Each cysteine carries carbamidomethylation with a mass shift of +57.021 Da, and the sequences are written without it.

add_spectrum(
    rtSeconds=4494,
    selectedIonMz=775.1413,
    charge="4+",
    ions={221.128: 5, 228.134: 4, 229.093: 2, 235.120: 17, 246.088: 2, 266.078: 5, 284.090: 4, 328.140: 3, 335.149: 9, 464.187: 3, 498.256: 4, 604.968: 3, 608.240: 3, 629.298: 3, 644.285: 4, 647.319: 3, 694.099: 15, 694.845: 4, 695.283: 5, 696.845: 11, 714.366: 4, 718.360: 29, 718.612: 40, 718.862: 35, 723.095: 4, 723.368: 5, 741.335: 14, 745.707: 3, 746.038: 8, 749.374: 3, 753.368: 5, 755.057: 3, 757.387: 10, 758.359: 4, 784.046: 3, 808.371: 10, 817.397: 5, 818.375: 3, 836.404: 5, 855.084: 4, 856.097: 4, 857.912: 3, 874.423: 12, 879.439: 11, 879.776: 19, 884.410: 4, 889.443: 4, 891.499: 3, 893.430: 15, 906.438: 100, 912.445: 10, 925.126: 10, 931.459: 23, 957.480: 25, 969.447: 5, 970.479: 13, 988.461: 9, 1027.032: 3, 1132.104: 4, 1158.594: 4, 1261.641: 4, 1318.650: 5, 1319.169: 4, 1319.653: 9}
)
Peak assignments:
mz,ion
857.91,y15++
906.44,y16++
970.48,y17++
647.32,y17+++
1027.03,y18++
1132.10,y20++
755.06,y20+++
1261.64,y23++
1318.65,y24++
879.44,y24+++
925.13,y25+++
694.10,y25++++
957.48,y26+++
718.36,y26++++
228.13,b2
1158.59,b11
464.19,internal-PHND
608.24,internal-PHNDGS
718.61,y26++++ M+1
718.86,y26++++ M+2
879.78,y24+++ M+1
Shortlist:
* NIPHNDGSPLLKPTAFRPYPGSSYSPER, probability 0.90
Mods: none | Elemental formula: C139H209N39O42 | Intensity explained: 55% | Bonds covered: 9 of 27 | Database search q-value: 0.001 | Protein: Eukaryotic translation initiation factor 4E nuclear import factor 1 (NEMVEDRAFT_v1g248360, A7T0K1) | Protein's organism: Nematostella vectensis | Precursor neutral mass: 3096.536 Da | Order taken from the database: N1-I2, D6-S8, P9-L10, T14-R28

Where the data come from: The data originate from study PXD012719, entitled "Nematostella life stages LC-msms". The sample originates from Nematostella vectensis. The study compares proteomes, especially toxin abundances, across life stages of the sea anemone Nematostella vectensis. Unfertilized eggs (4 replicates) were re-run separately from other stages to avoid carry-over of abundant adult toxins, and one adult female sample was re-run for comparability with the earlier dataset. Proteins were digested with trypsin. The measurements used Q Exactive as the mass spectrometer and HCD for fragmentation.